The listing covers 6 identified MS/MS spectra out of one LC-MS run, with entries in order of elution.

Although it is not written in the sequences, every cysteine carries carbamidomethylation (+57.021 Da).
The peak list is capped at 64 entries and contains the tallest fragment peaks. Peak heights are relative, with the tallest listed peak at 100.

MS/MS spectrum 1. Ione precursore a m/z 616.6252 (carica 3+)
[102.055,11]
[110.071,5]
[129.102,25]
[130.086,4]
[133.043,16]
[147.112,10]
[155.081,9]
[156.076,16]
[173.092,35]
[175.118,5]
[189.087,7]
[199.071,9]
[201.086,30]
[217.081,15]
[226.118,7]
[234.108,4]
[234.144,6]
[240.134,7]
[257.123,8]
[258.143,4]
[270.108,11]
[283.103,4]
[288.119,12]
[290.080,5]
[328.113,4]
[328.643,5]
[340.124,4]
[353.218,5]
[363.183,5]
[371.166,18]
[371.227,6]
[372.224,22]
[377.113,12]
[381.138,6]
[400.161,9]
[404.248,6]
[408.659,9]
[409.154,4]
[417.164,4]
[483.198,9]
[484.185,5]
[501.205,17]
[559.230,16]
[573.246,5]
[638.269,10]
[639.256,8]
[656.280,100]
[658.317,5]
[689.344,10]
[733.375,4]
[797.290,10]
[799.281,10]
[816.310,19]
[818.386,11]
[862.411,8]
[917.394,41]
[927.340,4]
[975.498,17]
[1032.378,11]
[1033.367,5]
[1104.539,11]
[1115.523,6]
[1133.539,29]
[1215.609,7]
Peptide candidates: {"SRPTSEGSDIESTEPQK": "high, 90%"}
Chemical formula: C74H122N22O33; Theoretical neutral mass: 1846.8545 Da; Intensity explained: 23%; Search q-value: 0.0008; Order taken from the database: S1-E6, S8-D9, S12-E14, P15-Q16
Assigned peaks:
[102.055,11] "immonium E"
[110.071,5] "n/a"
[129.102,25] "y1-H2O"
[130.086,4] "y1-NH3"
[133.043,16] "n/a"
[147.112,10] "y1"
[155.081,9] "n/a"
[156.076,16] "n/a"
[173.092,35] "n/a"
[175.118,5] "n/a"
[189.087,7] "n/a"
[199.071,9] "n/a"
[201.086,30] "n/a"
[217.081,15] "n/a"
[226.118,7] "n/a"
[234.108,4] "n/a"
[234.144,6] "n/a"
[240.134,7] "n/a"
[257.123,8] "n/a"
[258.143,4] "y2-NH3"
[270.108,11] "n/a"
[283.103,4] "n/a"
[288.119,12] "n/a"
[290.080,5] "n/a"
[328.113,4] "n/a"
[328.643,5] "n/a"
[340.124,4] "n/a"
[353.218,5] "n/a"
[363.183,5] "n/a"
[371.166,18] "n/a"
[371.227,6] "n/a"
[372.224,22] "y3"
[377.113,12] "n/a"
[381.138,6] "n/a"
[400.161,9] "n/a"
[404.248,6] "n/a"
[408.659,9] "n/a"
[409.154,4] "n/a"
[417.164,4] "n/a"
[483.198,9] "n/a"
[484.185,5] "n/a"
[501.205,17] "n/a"
[559.230,16] "n/a"
[573.246,5] "n/a"
[638.269,10] "n/a"
[639.256,8] "n/a"
[656.280,100] "n/a"
[658.317,5] "b6"
[689.344,10] "y6"
[733.375,4] "n/a"
[797.290,10] "n/a"
[799.281,10] "n/a"
[816.310,19] "n/a"
[818.386,11] "y7"
[862.411,8] "n/a"
[917.394,41] "b9"
[927.340,4] "n/a"
[975.498,17] "n/a"
[1032.378,11] "n/a"
[1033.367,5] "n/a"
[1104.539,11] "n/a"
[1115.523,6] "y10-H2O"
[1133.539,29] "y10"
[1215.609,7] "n/a"

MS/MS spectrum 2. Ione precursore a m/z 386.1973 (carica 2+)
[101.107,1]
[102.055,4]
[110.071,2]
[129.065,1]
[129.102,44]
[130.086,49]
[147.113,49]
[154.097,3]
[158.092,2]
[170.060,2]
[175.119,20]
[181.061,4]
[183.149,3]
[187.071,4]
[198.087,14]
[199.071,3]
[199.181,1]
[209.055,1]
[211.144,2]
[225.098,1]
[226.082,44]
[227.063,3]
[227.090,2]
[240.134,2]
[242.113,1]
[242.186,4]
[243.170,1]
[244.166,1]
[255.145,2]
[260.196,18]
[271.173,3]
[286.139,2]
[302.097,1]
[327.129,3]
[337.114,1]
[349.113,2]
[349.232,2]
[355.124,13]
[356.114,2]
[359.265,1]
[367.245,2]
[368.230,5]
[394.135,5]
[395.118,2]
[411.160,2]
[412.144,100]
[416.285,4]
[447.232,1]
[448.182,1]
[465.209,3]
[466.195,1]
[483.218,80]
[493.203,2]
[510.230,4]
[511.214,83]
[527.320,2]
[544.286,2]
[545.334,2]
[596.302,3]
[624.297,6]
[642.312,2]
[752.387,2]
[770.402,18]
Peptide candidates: {"(-17.03)-QDEGVLK": "very high, 99%"}
Chemical formula: C33H54N8O13; Theoretical neutral mass: 770.3810 Da; Intensity explained: 30%; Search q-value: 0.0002; Order taken from the database: Q1-D2
Assigned peaks:
[101.107,1] "immonium K"
[102.055,4] "immonium E"
[110.071,2] "n/a"
[129.065,1] "n/a"
[129.102,44] "y1-H2O"
[130.086,49] "y1-NH3"
[147.113,49] "y1"
[154.097,3] "n/a"
[158.092,2] "n/a"
[170.060,2] "n/a"
[175.119,20] "n/a"
[181.061,4] "n/a"
[183.149,3] "n/a"
[187.071,4] "n/a"
[198.087,14] "n/a"
[199.071,3] "a2"
[199.181,1] "n/a"
[209.055,1] "b2-H2O"
[211.144,2] "n/a"
[225.098,1] "n/a"
[226.082,44] "n/a"
[227.063,3] "b2"
[227.090,2] "n/a"
[240.134,2] "n/a"
[242.113,1] "n/a"
[242.186,4] "y2-H2O"
[243.170,1] "y2-NH3"
[244.166,1] "n/a"
[255.145,2] "n/a"
[260.196,18] "y2"
[271.173,3] "n/a"
[286.139,2] "int(EGV)"
[302.097,1] "int(DEG)"
[327.129,3] "n/a"
[337.114,1] "n/a"
[349.113,2] "n/a"
[349.232,2] "n/a"
[355.124,13] "n/a"
[356.114,2] "n/a"
[359.265,1] "y3"
[367.245,2] "n/a"
[368.230,5] "n/a"
[394.135,5] "n/a"
[395.118,2] "b4-H2O"
[411.160,2] "n/a"
[412.144,100] "n/a"
[416.285,4] "y4"
[447.232,1] "n/a"
[448.182,1] "n/a"
[465.209,3] "n/a"
[466.195,1] "n/a"
[483.218,80] "n/a"
[493.203,2] "n/a"
[510.230,4] "n/a"
[511.214,83] "n/a"
[527.320,2] "y5-H2O"
[544.286,2] "n/a"
[545.334,2] "y5"
[596.302,3] "n/a"
[624.297,6] "n/a"
[642.312,2] "n/a"
[752.387,2] "n/a"
[770.402,18] "n/a"

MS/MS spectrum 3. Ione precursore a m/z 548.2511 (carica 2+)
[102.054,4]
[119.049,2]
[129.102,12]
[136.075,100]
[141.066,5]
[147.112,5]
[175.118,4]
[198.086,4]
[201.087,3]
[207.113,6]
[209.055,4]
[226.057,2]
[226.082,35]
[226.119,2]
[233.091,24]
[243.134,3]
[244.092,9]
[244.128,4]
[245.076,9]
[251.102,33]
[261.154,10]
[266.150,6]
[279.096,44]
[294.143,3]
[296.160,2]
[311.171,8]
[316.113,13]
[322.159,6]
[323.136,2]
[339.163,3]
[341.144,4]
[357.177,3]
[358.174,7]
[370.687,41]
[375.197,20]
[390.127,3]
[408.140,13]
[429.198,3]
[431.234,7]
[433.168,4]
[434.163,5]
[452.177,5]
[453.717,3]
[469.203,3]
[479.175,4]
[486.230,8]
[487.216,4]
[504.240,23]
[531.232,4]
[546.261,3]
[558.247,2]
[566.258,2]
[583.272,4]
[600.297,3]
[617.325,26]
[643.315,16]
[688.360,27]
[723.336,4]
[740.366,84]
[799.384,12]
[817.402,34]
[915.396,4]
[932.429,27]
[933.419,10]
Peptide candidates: {"YDEALENNK": "very high, 99%"}
Chemical formula: C46H70N12O19; Theoretical neutral mass: 1094.4880 Da; Intensity explained: 64%; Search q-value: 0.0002; Order taken from the database: none
Assigned peaks:
[102.054,4] "immonium E"
[119.049,2] "n/a"
[129.102,12] "y1-H2O"
[136.075,100] "immonium Y"
[141.066,5] "n/a"
[147.112,5] "y1"
[175.118,4] "n/a"
[198.086,4] "n/a"
[201.087,3] "int(EA)"
[207.113,6] "n/a"
[209.055,4] "n/a"
[226.057,2] "n/a"
[226.082,35] "int(EN-H2O)"
[226.119,2] "n/a"
[233.091,24] "n/a"
[243.134,3] "int(LE)"
[244.092,9] "int(EN)"
[244.128,4] "y2-NH3"
[245.076,9] "int(DE)"
[251.102,33] "a2"
[261.154,10] "y2"
[266.150,6] "n/a"
[279.096,44] "b2"
[294.143,3] "n/a"
[296.160,2] "n/a"
[311.171,8] "n/a"
[316.113,13] "int(DEA)"
[322.159,6] "n/a"
[323.136,2] "n/a"
[339.163,3] "int(LEN-H2O)"
[341.144,4] "n/a"
[357.177,3] "int(LEN)"
[358.174,7] "y3-NH3"
[370.687,41] "n/a"
[375.197,20] "y3"
[390.127,3] "b3-H2O"
[408.140,13] "b3"
[429.198,3] "int(DEAL)"
[431.234,7] "n/a"
[433.168,4] "n/a"
[434.163,5] "n/a"
[452.177,5] "n/a"
[453.717,3] "n/a"
[469.203,3] "n/a"
[479.175,4] "b4"
[486.230,8] "y4-H2O"
[487.216,4] "y4-NH3"
[504.240,23] "y4"
[531.232,4] "n/a"
[546.261,3] "n/a"
[558.247,2] "n/a"
[566.258,2] "n/a"
[583.272,4] "n/a"
[600.297,3] "y5-NH3"
[617.325,26] "y5"
[643.315,16] "n/a"
[688.360,27] "y6"
[723.336,4] "n/a"
[740.366,84] "n/a"
[799.384,12] "y7-H2O"
[817.402,34] "y7"
[915.396,4] "y8-NH3"
[932.429,27] "y8"
[933.419,10] "n/a"

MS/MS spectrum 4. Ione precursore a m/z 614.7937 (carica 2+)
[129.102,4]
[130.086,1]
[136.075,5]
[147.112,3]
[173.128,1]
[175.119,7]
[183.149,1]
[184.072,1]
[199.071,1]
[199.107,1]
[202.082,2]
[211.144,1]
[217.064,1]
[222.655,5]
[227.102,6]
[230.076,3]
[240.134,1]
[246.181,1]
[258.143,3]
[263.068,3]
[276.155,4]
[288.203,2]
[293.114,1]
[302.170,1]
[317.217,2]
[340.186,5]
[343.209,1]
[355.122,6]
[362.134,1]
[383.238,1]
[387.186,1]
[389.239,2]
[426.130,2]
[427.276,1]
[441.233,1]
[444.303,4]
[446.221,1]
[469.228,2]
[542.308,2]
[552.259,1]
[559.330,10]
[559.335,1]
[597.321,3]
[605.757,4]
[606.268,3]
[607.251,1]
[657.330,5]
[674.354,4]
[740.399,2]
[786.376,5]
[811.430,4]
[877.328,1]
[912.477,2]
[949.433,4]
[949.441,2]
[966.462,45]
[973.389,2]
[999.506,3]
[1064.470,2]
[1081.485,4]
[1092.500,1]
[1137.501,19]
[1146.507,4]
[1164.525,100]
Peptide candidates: {"NDSTADELHVK": "high, 90%"}
Chemical formula: C50H81N15O21; Theoretical neutral mass: 1227.5731 Da; Intensity explained: 8%; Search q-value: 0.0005; Order taken from the database: N1-D2, A5-L8
Assigned peaks:
[129.102,4] "y1-H2O"
[130.086,1] "y1-NH3"
[136.075,5] "n/a"
[147.112,3] "y1"
[173.128,1] "n/a"
[175.119,7] "n/a"
[183.149,1] "n/a"
[184.072,1] "n/a"
[199.071,1] "n/a"
[199.107,1] "n/a"
[202.082,2] "a2"
[211.144,1] "n/a"
[217.064,1] "n/a"
[222.655,5] "n/a"
[227.102,6] "n/a"
[230.076,3] "b2"
[240.134,1] "n/a"
[246.181,1] "y2"
[258.143,3] "n/a"
[263.068,3] "n/a"
[276.155,4] "n/a"
[288.203,2] "n/a"
[293.114,1] "n/a"
[302.170,1] "n/a"
[317.217,2] "n/a"
[340.186,5] "n/a"
[343.209,1] "n/a"
[355.122,6] "n/a"
[362.134,1] "n/a"
[383.238,1] "y3"
[387.186,1] "n/a"
[389.239,2] "n/a"
[426.130,2] "n/a"
[427.276,1] "n/a"
[441.233,1] "n/a"
[444.303,4] "n/a"
[446.221,1] "n/a"
[469.228,2] "n/a"
[542.308,2] "n/a"
[552.259,1] "n/a"
[559.330,10] "n/a"
[559.335,1] "n/a"
[597.321,3] "n/a"
[605.757,4] "n/a"
[606.268,3] "n/a"
[607.251,1] "n/a"
[657.330,5] "n/a"
[674.354,4] "n/a"
[740.399,2] "n/a"
[786.376,5] "n/a"
[811.430,4] "y7"
[877.328,1] "n/a"
[912.477,2] "y8"
[949.433,4] "n/a"
[949.441,2] "n/a"
[966.462,45] "n/a"
[973.389,2] "n/a"
[999.506,3] "y9"
[1064.470,2] "b10-H2O"
[1081.485,4] "n/a"
[1092.500,1] "n/a"
[1137.501,19] "n/a"
[1146.507,4] "n/a"
[1164.525,100] "n/a"

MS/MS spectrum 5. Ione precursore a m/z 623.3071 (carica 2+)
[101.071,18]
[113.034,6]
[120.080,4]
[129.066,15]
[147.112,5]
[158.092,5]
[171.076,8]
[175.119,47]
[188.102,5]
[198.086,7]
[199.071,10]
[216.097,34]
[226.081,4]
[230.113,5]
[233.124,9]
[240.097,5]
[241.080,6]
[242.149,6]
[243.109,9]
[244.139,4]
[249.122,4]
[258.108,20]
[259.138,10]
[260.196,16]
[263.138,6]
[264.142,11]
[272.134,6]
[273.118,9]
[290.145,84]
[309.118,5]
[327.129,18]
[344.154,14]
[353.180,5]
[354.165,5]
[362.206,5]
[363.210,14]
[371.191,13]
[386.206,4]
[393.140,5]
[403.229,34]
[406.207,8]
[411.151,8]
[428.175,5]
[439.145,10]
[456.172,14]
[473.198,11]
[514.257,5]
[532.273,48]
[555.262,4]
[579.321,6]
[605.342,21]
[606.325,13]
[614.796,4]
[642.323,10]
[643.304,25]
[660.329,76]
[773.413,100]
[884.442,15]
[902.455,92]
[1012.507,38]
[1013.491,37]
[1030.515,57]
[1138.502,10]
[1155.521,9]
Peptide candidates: {"TNQELQDELR": "very high, 98%"}
Chemical formula: C50H84N16O21; Theoretical neutral mass: 1244.5997 Da; Intensity explained: 67%; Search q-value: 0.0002; Order taken from the database: T1-N2, D7-L9
Assigned peaks:
[101.071,18] "immonium Q"
[113.034,6] "n/a"
[120.080,4] "n/a"
[129.066,15] "n/a"
[147.112,5] "n/a"
[158.092,5] "y1-NH3"
[171.076,8] "n/a"
[175.119,47] "y1"
[188.102,5] "a2"
[198.086,7] "b2-H2O"
[199.071,10] "b2-NH3"
[216.097,34] "b2"
[226.081,4] "n/a"
[230.113,5] "int(QE-CO)"
[233.124,9] "n/a"
[240.097,5] "int(QE-H2O)"
[241.080,6] "n/a"
[242.149,6] "int(LQ)"
[243.109,9] "int(NQ)"
[244.139,4] "n/a"
[249.122,4] "n/a"
[258.108,20] "int(QE)"
[259.138,10] "n/a"
[260.196,16] "n/a"
[263.138,6] "n/a"
[264.142,11] "n/a"
[272.134,6] "n/a"
[273.118,9] "n/a"
[290.145,84] "n/a"
[309.118,5] "n/a"
[327.129,18] "b3-NH3"
[344.154,14] "b3"
[353.180,5] "int(QEL-H2O)"
[354.165,5] "n/a"
[362.206,5] "n/a"
[363.210,14] "n/a"
[371.191,13] "int(QEL)"
[386.206,4] "n/a"
[393.140,5] "n/a"
[403.229,34] "n/a"
[406.207,8] "n/a"
[411.151,8] "n/a"
[428.175,5] "n/a"
[439.145,10] "n/a"
[456.172,14] "b4-NH3"
[473.198,11] "b4"
[514.257,5] "y4-H2O"
[532.273,48] "y4"
[555.262,4] "n/a"
[579.321,6] "n/a"
[605.342,21] "n/a"
[606.325,13] "n/a"
[614.796,4] "precursor-NH3++"
[642.323,10] "y5-H2O"
[643.304,25] "y5-NH3"
[660.329,76] "y5"
[773.413,100] "y6"
[884.442,15] "y7-H2O"
[902.455,92] "y7"
[1012.507,38] "y8-H2O"
[1013.491,37] "y8-NH3"
[1030.515,57] "y8"
[1138.502,10] "n/a"
[1155.521,9] "n/a"

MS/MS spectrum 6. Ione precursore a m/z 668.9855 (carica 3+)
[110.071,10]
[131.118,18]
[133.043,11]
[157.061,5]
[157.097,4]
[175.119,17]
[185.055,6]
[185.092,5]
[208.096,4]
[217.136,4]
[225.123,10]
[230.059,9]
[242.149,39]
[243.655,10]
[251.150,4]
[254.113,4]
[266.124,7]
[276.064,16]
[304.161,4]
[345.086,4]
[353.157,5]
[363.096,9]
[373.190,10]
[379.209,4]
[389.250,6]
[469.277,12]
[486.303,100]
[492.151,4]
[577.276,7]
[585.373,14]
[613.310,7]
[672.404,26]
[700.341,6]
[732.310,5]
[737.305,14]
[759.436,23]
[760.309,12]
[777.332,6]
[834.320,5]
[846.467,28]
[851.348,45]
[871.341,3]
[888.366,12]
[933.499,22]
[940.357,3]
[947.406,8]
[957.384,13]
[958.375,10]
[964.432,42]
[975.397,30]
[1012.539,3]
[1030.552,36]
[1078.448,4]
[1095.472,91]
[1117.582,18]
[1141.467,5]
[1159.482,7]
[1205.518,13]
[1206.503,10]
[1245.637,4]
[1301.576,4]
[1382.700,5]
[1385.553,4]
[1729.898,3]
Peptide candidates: {"CDSFLHQSPSSSSVPTLR": "very high, 99%"}
Chemical formula: C84H133N25O30S; Theoretical neutral mass: 2003.9371 Da; Intensity explained: 58%; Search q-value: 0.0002; Order taken from the database: C1-D2, F4-L5, T16-L17
Assigned peaks:
[110.071,10] "immonium H"
[131.118,18] "n/a"
[133.043,11] "a1"
[157.061,5] "n/a"
[157.097,4] "int(SP-CO)"
[175.119,17] "y1"
[185.055,6] "n/a"
[185.092,5] "int(SP)"
[208.096,4] "n/a"
[217.136,4] "n/a"
[225.123,10] "n/a"
[230.059,9] "n/a"
[242.149,39] "n/a"
[243.655,10] "y4++"
[251.150,4] "int(LH)"
[254.113,4] "n/a"
[266.124,7] "int(HQ)"
[276.064,16] "b2"
[304.161,4] "n/a"
[345.086,4] "b3-H2O"
[353.157,5] "int(HQS)"
[363.096,9] "b3"
[373.190,10] "n/a"
[379.209,4] "int(LHQ)"
[389.250,6] "y3"
[469.277,12] "y4-NH3"
[486.303,100] "y4"
[492.151,4] "b4-H2O"
[577.276,7] "n/a"
[585.373,14] "y5"
[613.310,7] "n/a"
[672.404,26] "y6"
[700.341,6] "n/a"
[732.310,5] "a6"
[737.305,14] "n/a"
[759.436,23] "y7"
[760.309,12] "b6"
[777.332,6] "n/a"
[834.320,5] "n/a"
[846.467,28] "y8"
[851.348,45] "n/a"
[871.341,3] "b7-NH3"
[888.366,12] "b7"
[933.499,22] "y9"
[940.357,3] "n/a"
[947.406,8] "a8"
[957.384,13] "b8-H2O"
[958.375,10] "b8-NH3"
[964.432,42] "n/a"
[975.397,30] "b8"
[1012.539,3] "y10-H2O"
[1030.552,36] "y10"
[1078.448,4] "n/a"
[1095.472,91] "n/a"
[1117.582,18] "y11"
[1141.467,5] "b10-H2O"
[1159.482,7] "b10"
[1205.518,13] "n/a"
[1206.503,10] "n/a"
[1245.637,4] "y12"
[1301.576,4] "n/a"
[1382.700,5] "y13"
[1385.553,4] "n/a"
[1729.898,3] "y16"

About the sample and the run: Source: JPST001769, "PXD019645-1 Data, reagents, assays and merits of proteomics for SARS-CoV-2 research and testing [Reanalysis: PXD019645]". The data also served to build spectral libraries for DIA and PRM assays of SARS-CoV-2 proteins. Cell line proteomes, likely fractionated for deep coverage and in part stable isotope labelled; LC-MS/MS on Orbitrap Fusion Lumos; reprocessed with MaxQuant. Proteins were subjected to digestion with trypsin. The instrument used was Orbitrap Fusion Lumos.